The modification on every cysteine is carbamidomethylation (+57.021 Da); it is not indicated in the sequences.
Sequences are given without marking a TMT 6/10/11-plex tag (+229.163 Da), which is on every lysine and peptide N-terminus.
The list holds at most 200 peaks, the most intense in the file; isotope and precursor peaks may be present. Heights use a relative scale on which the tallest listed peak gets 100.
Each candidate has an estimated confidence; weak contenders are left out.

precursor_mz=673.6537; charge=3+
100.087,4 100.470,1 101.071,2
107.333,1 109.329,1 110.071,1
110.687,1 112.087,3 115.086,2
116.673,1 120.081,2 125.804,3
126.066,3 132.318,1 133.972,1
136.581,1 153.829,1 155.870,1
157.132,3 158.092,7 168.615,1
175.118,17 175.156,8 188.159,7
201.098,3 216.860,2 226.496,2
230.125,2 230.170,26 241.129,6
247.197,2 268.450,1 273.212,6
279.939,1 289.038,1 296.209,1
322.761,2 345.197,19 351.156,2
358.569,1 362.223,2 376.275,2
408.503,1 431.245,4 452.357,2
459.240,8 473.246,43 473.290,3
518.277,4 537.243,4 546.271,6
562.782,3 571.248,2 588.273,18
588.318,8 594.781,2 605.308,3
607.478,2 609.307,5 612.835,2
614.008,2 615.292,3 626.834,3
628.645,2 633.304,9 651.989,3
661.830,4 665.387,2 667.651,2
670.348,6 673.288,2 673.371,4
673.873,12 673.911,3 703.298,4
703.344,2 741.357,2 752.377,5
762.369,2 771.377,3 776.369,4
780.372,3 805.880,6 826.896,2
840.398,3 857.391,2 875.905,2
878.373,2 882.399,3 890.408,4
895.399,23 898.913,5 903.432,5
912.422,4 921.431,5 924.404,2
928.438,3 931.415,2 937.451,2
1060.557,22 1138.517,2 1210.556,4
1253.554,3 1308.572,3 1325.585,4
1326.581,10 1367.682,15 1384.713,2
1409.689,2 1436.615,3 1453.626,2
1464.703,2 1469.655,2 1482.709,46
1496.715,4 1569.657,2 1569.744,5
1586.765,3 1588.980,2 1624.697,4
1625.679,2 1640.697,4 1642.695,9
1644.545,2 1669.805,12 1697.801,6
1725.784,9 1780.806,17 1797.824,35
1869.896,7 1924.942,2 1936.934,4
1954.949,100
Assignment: DNSSFDKDDSQM[+15.9949]R
How sure: 99%
Modified residues: oxidation on M12 | Precursor error: -1.2 ppm | Explained intensity: 45%
What each peak is: 175.12 y1 | 537.24 y4 | 562.78 y7 2+ | 345.20 b1 | 459.24 b2 | 546.27 b3 | 633.30 b4 | 780.37 b5 | 895.40 b6 | 626.83 b7 2+ | 1367.68 b8 | 1482.71 b9 | 1569.74 b10 | 1697.80 b11 | 158.09 y1-NH3 | 473.25 y4-CH4SO | 588.27 y5-CH4SO | 703.30 y6-CH4SO | 1060.56 y7-CH4SO | 1409.69 y10-CH4SO | 1496.72 y11-CH4SO | 615.29 b4-H2O | 878.37 b6-NH3 | 1464.70 b9-H2O | 776.37 b10-H2O 2+ | 840.40 b11-H2O 2+ | 431.25 a2 | 518.28 a3 | 605.31 a4 | 752.38 a5 | 1669.81 a11 | 667.65 precursor-H2O 3+ | 588.32 int. DKD | 703.34 int. DKDD | 101.07 immonium Q | 112.09 immonium R-NH3 | 120.08 immonium F | 230.17 tag ion

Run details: Source species: Mus musculus. Conditions of this sample: strain: C57BL/6J; genotype: wild type. The enzyme used for digestion was trypsin. Instrument | Orbitrap Fusion Lumos.